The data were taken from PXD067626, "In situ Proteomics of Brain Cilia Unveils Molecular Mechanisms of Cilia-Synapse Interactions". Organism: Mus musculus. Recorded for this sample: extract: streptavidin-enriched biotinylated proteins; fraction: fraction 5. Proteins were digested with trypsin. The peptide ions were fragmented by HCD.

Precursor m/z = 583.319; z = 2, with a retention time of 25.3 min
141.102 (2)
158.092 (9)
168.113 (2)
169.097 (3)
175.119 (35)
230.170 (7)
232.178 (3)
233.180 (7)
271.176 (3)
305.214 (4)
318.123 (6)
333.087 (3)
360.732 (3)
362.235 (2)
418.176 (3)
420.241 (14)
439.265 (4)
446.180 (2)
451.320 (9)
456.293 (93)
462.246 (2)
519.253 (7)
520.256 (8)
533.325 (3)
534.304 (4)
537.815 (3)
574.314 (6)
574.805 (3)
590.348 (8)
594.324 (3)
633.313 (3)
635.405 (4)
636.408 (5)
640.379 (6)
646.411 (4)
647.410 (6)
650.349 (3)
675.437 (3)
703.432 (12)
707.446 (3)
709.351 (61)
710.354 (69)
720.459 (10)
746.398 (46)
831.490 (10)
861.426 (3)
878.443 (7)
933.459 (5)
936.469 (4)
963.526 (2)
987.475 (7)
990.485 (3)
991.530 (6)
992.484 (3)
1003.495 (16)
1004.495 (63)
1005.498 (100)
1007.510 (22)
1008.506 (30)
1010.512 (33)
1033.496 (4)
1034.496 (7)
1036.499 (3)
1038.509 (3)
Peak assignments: 158.092 -> y1-NH3 | 175.119 -> y1 | 305.214 -> intact tag | 318.123 -> y2-NH3 | 420.241 -> b1 | 446.180 -> y3-NH3 | 533.325 -> b2 | 574.314 -> prec-H2O++ | 574.805 -> prec-NH3++ | 590.348 -> b3 | 633.313 -> y5 | 675.437 -> a4 | 703.432 -> b4 | 746.398 -> y6 | 831.490 -> b5
Possible sequences: {"[TMTpro]-DLGIQC[Carbamidomethyl]R": "99%"}
Modified residues: a TMTpro tag on the N-terminus and carbamidomethylation on C6; Calculated mass: 1164.6246 Da; Intensity explained: 20%; Taxon: Mus musculus; Precursor neutral mass: 1164.623 Da